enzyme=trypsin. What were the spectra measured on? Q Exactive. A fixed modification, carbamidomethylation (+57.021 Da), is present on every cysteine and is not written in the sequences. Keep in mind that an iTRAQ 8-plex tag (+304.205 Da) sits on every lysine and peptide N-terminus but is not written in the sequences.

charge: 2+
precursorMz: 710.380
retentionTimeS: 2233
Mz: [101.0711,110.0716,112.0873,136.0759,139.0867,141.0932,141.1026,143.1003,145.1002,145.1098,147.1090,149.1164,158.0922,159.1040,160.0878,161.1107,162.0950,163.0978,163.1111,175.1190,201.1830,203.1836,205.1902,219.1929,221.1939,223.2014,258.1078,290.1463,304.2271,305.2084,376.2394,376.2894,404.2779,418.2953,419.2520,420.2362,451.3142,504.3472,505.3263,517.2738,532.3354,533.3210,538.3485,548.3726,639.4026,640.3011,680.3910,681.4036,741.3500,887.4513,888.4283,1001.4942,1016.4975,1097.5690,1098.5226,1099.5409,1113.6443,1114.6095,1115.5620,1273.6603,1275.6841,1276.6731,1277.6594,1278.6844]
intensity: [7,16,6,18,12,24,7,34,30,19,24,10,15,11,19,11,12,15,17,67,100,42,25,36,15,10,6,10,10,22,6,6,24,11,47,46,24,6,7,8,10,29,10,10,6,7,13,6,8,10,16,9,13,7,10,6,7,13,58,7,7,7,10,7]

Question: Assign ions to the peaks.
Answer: 175.1190 -> y1; 640.3011 -> y6; 741.3500 -> y7; 888.4283 -> y8; 1001.4942 -> y9; 419.2520 -> b1; 532.3354 -> b2; 158.0922 -> y1-NH3; 504.3472 -> a2; 112.0873 -> Imm-R-NH3; 136.0759 -> Imm-Y; 305.2084 -> cleaved tag

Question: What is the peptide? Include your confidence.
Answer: {"NLFTSSAGYR": "firm"}

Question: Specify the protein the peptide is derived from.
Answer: Collagen alpha-3(VI) chain (COL6A3, P12111), residues 535 to 544.